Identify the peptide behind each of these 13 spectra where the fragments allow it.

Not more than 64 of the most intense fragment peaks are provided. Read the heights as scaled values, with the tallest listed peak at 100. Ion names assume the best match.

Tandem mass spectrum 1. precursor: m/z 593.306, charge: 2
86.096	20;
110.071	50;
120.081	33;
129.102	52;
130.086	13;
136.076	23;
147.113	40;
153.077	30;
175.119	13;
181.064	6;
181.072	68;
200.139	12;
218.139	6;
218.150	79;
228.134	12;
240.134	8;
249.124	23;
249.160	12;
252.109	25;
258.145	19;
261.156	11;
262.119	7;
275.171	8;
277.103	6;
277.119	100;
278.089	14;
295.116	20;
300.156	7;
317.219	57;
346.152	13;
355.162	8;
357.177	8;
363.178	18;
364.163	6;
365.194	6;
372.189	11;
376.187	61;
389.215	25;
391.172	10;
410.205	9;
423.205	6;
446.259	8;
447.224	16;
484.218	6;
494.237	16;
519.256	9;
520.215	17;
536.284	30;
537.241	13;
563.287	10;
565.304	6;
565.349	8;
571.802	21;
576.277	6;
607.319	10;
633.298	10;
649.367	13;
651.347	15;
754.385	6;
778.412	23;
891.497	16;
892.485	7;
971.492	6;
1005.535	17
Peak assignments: y1 +K 147.113, y2 +Q 275.171, y3 +N 389.215, y4 +F 536.284, y5 +I 649.367, y6 +E 778.412, y7 +I 891.497, y8 +N 1005.535, y1-H2O 129.102, y1-NH3 130.086, y2-NH3 258.145, y3-NH3 372.189, y4-NH3 519.256, int. NIE 357.177, L/I immonium 86.096, H immonium 110.071, F immonium 120.081
Top candidate: [Acetyl]-HNIEIFNQK picked at isotope +1 - 90%; alternatively [Acetyl]-HN[Deamidated]IEIFNQK - 10%
The extra dalton could be deamidation or an isotope peak.

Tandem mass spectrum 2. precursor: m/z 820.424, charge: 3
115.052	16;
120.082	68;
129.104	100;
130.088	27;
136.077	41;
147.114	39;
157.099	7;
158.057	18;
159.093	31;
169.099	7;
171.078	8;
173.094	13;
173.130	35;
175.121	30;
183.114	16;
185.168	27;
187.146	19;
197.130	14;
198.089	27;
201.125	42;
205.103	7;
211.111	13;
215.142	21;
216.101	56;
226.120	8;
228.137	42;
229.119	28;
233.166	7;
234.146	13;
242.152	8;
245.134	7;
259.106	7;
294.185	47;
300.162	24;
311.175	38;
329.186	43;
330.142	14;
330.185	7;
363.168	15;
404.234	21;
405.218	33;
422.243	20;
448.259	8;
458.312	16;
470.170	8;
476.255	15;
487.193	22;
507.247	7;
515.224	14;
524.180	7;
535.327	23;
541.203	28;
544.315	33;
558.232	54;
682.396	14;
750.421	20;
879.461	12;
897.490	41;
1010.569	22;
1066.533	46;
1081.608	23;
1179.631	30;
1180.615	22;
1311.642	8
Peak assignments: no assignments
Top candidate: no reliable match

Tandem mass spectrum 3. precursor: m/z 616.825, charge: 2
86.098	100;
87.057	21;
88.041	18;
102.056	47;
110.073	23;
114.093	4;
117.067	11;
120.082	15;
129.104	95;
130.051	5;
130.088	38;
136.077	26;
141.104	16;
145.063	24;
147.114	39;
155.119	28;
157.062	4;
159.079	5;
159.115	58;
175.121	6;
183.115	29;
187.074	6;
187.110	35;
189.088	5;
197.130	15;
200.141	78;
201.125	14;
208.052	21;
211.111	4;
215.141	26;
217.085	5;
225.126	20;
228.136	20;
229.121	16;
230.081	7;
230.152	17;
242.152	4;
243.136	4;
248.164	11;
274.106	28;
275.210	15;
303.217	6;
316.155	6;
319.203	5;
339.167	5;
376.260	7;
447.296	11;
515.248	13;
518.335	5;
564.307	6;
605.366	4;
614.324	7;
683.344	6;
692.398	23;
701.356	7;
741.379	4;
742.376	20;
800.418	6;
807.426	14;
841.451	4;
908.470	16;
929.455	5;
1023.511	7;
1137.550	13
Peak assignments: no assignments
Top candidate: unassigned

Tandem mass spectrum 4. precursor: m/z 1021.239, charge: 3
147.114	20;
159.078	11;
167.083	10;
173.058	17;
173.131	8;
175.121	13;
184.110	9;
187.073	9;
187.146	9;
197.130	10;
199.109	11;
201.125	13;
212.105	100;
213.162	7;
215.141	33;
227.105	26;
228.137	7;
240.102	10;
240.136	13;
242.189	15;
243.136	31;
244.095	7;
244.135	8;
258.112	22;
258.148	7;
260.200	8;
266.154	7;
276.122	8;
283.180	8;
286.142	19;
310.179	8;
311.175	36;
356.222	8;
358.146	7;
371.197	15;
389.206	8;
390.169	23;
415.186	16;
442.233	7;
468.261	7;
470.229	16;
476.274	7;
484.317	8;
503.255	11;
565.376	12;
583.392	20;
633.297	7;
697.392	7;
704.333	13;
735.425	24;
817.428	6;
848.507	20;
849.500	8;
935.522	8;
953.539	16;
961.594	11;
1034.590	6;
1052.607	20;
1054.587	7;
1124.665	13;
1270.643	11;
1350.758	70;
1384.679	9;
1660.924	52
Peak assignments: no assignments
Top candidate: no reliable match

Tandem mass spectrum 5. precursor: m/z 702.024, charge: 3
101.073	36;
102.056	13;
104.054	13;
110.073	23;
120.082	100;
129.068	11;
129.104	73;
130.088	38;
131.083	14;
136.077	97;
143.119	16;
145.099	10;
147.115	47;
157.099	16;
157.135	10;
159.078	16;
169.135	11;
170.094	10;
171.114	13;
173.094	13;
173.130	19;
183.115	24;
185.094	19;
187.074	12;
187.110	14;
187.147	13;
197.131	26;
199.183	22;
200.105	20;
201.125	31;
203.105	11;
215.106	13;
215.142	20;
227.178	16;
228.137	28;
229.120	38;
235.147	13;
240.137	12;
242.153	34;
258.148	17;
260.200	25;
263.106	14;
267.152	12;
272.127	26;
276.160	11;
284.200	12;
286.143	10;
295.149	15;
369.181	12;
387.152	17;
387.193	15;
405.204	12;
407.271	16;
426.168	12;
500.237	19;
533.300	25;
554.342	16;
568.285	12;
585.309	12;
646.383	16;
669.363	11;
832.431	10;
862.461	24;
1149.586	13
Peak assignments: no assignments
Top candidate: no reliable match

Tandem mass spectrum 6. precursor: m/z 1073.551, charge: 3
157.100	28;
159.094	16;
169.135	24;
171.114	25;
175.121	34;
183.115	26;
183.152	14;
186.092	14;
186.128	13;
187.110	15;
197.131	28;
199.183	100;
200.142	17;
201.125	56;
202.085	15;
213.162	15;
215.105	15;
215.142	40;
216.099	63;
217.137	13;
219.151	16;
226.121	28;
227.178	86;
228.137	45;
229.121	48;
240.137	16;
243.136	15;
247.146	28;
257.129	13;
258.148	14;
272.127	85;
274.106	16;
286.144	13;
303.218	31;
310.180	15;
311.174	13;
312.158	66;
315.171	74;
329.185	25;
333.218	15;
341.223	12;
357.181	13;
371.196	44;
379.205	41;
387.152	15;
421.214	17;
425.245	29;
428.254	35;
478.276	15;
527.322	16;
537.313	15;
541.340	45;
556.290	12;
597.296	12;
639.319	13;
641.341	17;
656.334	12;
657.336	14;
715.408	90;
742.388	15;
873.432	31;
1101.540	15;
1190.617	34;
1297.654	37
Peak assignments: no assignments
Top candidate: not identified

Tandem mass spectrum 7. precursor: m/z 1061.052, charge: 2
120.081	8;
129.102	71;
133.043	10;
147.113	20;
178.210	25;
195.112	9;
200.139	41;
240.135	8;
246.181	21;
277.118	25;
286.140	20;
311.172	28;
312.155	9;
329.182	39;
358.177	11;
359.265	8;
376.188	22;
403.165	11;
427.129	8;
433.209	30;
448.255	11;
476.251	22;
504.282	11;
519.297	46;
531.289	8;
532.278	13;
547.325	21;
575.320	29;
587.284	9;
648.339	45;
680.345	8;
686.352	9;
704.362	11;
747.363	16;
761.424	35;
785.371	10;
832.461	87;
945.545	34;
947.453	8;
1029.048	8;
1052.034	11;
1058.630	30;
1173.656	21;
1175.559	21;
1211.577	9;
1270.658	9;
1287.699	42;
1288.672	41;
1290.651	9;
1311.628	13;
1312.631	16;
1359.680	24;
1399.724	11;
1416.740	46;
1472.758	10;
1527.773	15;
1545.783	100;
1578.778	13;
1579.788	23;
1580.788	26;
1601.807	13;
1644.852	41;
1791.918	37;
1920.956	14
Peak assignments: y1 +K 147.113, y2 +V 246.181, y3 +I 359.265, y4 +C[Carbamidomethyl] 519.297, y5 +E 648.339, y6 +L 761.424, y7 +A 832.461, y8 +I 945.545, y9 +L 1058.630, y10 +D 1173.656, y11 +N 1287.699, y12 +E 1416.740, y13 +E 1545.783, y14 +V 1644.852, y15 +F 1791.918, y16 +E 1920.956, b2 +AK 200.139, b3 +E 329.182, b4 +F 476.251, b5 +V 575.320, b6 +E 704.362, b8 +EN 947.453, b10 +DL 1175.559, b12 +IA 1359.680, b12^2 680.345, b13 +L 1472.758, b14 +E 1601.807, y1-H2O 129.102, y12-NH3 1399.724, y13-H2O 1527.773, b3-H2O 311.172, b3-NH3 312.155, b6-H2O 686.352, a4 448.255, a5 547.325, precursor-NH3^2 1052.034, int. EF 277.118, int. EFV-H2O 358.177, int. EFV 376.188, int. LEC[Carbamidomethyl] 403.165, int. KEFV 504.282, F immonium 120.081, C(cam) immonium 133.043
Top candidate: AKEFVEENDLIALEC[Carbamidomethyl]IVK picked at isotope +1 - 99%

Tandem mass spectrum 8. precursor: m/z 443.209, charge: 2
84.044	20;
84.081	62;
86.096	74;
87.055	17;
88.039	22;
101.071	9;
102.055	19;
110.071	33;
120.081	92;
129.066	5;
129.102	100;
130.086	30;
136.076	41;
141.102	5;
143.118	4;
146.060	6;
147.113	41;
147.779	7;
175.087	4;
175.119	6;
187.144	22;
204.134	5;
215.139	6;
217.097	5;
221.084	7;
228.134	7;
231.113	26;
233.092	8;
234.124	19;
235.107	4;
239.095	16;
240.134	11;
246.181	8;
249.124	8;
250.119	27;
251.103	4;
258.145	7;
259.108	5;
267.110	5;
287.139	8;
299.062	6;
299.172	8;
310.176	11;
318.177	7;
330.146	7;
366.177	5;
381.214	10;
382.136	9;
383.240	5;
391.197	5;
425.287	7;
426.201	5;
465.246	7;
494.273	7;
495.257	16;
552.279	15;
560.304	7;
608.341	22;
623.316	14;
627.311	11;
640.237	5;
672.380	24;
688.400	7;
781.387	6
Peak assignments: y1 +K 147.113, y2 +G 204.134, y3 +N 318.177, y4 +F 465.246, y5 +S 552.279, y6 +A 623.316, y1-H2O 129.102, y1-NH3 130.086, a1 88.039, a2 235.107, K-NH3 immonium 84.081, N immonium 87.055, F immonium 120.081
Top candidate: N[Deamidated]FASFNGK - 99%

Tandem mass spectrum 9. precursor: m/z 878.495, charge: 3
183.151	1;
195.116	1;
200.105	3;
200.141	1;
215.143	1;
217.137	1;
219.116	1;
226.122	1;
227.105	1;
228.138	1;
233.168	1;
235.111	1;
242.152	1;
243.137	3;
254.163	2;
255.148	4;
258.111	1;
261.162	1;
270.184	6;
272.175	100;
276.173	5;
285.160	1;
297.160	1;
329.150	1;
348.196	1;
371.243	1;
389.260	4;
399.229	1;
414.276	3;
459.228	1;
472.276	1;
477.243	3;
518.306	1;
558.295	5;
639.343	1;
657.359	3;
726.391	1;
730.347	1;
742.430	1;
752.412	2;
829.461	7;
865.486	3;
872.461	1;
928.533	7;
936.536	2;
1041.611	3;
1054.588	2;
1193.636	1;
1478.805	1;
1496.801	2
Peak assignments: no assignments
Top candidate: no reliable match

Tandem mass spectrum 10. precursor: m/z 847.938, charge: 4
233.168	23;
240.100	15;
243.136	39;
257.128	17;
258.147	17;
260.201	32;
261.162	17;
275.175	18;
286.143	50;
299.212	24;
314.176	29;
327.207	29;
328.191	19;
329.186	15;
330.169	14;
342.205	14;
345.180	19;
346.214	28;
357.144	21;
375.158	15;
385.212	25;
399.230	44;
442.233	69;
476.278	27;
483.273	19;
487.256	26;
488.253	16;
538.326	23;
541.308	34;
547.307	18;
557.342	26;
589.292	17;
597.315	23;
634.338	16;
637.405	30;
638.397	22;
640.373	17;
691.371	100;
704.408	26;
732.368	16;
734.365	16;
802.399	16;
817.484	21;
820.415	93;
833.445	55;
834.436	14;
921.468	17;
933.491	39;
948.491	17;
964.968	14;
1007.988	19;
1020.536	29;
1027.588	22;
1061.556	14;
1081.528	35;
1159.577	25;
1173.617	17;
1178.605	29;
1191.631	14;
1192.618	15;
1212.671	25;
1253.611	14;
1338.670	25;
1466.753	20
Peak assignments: no assignments
Top candidate: no reliable match

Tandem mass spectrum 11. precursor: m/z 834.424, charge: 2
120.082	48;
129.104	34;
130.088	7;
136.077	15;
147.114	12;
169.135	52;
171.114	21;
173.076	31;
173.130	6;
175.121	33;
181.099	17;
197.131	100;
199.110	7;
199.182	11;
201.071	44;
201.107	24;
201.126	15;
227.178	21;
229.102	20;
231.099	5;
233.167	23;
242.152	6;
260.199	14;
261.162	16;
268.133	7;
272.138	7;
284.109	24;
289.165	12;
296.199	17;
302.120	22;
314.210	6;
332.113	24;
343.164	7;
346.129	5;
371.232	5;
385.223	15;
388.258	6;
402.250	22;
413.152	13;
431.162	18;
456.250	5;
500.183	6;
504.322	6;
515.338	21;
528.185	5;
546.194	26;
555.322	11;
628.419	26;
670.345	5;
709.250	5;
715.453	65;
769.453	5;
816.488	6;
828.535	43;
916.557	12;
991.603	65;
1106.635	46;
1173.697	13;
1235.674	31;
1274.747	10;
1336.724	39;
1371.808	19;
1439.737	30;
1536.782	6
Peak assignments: y1 +R 175.121, y3 +NL 402.250, y4 +I 515.338, y5 +L 628.419, y6 +S 715.453, y7 +I 828.535, y3-NH3 385.223, Y immonium 136.077
Top candidate: [Acetyl]-TGIY[Phospho]GPEISLINLR - 50%; alternatively [Acetyl]-T[Phospho]GIYGPEISLINLR - 40%
These differ only in where the modification sits.

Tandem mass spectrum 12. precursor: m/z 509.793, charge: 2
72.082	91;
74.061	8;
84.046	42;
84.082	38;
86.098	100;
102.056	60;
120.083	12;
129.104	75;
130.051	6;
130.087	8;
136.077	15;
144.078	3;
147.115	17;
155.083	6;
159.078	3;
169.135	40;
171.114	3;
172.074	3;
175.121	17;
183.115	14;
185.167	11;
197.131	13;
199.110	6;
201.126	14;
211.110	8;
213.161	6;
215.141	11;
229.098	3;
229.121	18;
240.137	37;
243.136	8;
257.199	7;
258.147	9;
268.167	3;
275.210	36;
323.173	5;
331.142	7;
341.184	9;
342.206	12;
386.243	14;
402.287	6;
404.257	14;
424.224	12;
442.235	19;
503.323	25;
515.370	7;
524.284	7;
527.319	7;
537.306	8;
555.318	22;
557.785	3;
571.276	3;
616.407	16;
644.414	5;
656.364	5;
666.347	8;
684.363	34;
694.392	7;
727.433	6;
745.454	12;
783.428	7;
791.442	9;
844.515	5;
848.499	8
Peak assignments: y1 +K 147.115, y2 +K 275.210, y3 +E 404.257, y4 +V 503.323, y5 +I 616.407, y6 +E 745.454, y7 +V 844.515, y1-H2O 129.104, y1-NH3 130.087, y2-H2O 257.199, y3-H2O 386.243, y6-H2O 727.433, a2 243.136, int. VEI 342.206, V immonium 72.082, E-H2O immonium 84.046, K-NH3 immonium 84.082, L/I immonium 86.098, E immonium 102.056
Top candidate: [Acetyl]-EVEIVEKK picked at isotope +3 - 99%

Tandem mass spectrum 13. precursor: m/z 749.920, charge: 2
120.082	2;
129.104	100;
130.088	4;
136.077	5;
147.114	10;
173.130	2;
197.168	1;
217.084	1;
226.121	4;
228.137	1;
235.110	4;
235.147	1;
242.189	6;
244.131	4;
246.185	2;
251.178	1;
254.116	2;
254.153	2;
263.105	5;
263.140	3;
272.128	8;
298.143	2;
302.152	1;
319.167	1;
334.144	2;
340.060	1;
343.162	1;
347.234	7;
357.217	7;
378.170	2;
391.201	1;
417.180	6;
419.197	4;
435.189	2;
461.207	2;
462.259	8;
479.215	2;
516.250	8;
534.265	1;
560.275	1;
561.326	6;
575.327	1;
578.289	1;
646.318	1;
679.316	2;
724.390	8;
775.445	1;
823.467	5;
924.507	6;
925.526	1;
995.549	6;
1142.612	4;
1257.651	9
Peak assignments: no assignments
Top candidate: no peptide assigned

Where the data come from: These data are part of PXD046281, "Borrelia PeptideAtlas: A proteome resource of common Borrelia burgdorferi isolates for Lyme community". The sample comes from Borreliella burgdorferi.